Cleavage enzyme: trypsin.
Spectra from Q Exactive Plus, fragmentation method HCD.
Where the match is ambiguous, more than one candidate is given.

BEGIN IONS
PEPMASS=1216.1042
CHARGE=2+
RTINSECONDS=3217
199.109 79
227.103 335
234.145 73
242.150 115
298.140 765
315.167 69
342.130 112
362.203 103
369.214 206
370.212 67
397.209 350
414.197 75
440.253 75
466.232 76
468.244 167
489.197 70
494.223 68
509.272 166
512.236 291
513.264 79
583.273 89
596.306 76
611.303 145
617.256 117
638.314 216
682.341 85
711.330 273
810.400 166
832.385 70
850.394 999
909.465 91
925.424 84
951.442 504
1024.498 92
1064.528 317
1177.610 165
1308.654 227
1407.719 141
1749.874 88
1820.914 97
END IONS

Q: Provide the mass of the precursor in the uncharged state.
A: With 1.00728 as the proton mass, (m/z − 1.00728) × 2 = 2430.194 Da.

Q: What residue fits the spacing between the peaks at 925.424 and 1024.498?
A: The step is 99.074; valine (V) has residue mass 99.068 and matches it.

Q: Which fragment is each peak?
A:
y7+ 850.39
internal PEA 298.14
y8+ 951.44
internal VPEA 397.21
internal PE 227.10
y9+ 1064.53
b5+ 512.24
y11+ 1308.65
y5+ 638.31
internal PEAVA 468.24
b9+ 810.40
y4+ 509.27
y10+ 1177.61
b6+ 611.30
y12+ 1407.72
internal PDEFQ 617.26
internal AVA 242.15
internal PDE 342.13
y3+ 362.20
y17+ 1820.91
b11+ 1024.50
y16+ 1749.87
b7+ 682.34
b10+ 925.42
internal TP 199.11
y2+ 234.15
y7-H2O+ 832.39
internal PDEF 489.20
b5-H2O+ 494.22

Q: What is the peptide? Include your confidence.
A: DVPEAVAGADVVMILTPDEFQSK
Probability correct: 99%

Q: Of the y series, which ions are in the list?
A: y2, y3, y4, y5, y7, y8, y9, y10, y11, y12, y16 and y17.

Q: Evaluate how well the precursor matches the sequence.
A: The expected m/z is 1216.1067, making the error -2.1 ppm.

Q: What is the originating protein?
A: Ketol-acid reductoisomerase (NADP(+)) (ilvC, A0A177MXR0, Methylomonas koyamae), residues 65 to 87.

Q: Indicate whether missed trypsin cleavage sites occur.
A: Zero missed sites.